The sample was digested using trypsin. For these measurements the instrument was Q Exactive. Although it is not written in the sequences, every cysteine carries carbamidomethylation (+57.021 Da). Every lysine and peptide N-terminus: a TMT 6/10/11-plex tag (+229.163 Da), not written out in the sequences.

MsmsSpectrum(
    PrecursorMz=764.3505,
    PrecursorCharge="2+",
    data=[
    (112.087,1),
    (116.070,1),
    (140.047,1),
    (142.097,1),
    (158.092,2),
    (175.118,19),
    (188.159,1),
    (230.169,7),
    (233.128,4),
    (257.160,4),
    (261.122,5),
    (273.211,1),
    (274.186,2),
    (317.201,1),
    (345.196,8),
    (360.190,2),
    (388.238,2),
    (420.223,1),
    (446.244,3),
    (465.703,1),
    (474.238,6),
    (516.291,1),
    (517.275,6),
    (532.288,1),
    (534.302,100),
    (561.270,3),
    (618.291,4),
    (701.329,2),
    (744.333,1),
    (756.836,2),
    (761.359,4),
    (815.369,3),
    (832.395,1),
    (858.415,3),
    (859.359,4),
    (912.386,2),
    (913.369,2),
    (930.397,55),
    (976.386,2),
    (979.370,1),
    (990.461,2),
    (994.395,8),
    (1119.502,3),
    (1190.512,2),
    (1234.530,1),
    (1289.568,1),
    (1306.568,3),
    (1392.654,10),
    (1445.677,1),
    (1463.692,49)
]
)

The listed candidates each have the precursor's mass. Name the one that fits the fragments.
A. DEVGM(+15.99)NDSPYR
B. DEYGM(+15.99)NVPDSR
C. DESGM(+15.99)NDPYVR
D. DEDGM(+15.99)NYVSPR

C
b and y ions with a match: 4 for A, 3 for B, 8 for C and 3 for D.

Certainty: high, 99%
Peak assignments: [(534.302, "y4"), (930.397, "b7-64"), (175.118, "y1"), (345.196, "b1"), (994.395, "b7"), (230.169, "cleaved tag"), (517.275, "y4-17"), (474.238, "b2"), (261.122, "PY internal"), (257.160, "y2-17"), (233.128, "PY-28 internal"), (618.291, "b4"), (561.270, "b3"), (446.244, "a2"), (815.369, "b6-64"), (1119.502, "y10-64"), (990.461, "y9-64"), (701.329, "b5-64"), (360.190, "PYV internal"), (158.092, "y1-17"), (1190.512, "b9-64"), (274.186, "y2"), (976.386, "b7-18"), (420.223, "y3-17"), (516.291, "y4-18"), (317.201, "a1"), (112.087, "R-17 immonium")]